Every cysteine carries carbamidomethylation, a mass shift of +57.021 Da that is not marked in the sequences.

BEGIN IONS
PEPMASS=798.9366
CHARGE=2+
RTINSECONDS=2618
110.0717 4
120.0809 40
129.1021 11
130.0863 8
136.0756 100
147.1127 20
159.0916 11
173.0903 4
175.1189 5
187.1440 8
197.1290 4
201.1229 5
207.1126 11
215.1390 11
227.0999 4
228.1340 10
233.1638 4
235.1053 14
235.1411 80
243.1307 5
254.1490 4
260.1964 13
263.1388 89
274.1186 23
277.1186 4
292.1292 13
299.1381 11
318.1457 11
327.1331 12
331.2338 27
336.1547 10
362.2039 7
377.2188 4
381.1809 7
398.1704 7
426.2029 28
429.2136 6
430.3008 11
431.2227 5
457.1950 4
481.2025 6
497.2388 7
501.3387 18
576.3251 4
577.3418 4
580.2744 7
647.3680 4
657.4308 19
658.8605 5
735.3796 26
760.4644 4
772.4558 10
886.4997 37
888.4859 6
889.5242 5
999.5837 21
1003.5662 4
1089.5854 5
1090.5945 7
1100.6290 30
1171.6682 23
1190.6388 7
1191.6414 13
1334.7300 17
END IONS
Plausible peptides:
#1 VYYATLNDGVAVALK [high, 99%]
Modifications: none; Molecular formula: C74H117N17O22; Intensity explained: 73%; Backbone bonds with an ion: 12 of 14; Precursor neutral mass: 1595.859 Da; Order taken from the database: V1-Y2, G9-V10
Ions assigned:
  129.1021 y1-H2O
  130.0863 y1-NH3
  136.0756 Imm-Y
  147.1127 y1
  173.0903 internal-AT
  187.1440 internal-TL-CO
  197.1290 internal-TL-H2O
  207.1126 internal-YA-CO
  215.1390 internal-TL
  228.1340 internal-LN
  235.1053 internal-YA
  235.1411 a2
  260.1964 y2
  263.1388 b2
  299.1381 internal-YY-CO
  318.1457 internal-YAT-H2O
  327.1331 internal-YY
  331.2338 y3
  336.1547 internal-YAT
  398.1704 internal-YYA
  426.2029 b3
  430.3008 y4
  497.2388 b4
  501.3387 y5
  580.2744 b5-H2O
  657.4308 y7
  658.8605 y13-H2O++
  772.4558 y8
  886.4997 y9
  999.5837 y10
  1100.6290 y11
  1171.6682 y12
  1334.7300 y13

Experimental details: Sample from Arabidopsis thaliana. Sample conditions: material: anthers; time: flower stage 12-15; genotype: QQS overexpression (35S:QQS-Flag); extract: anti-FLAG immunoprecipitation. Protease for the digest: trypsin. MS instrument: LTQ | fragmentation: HCD.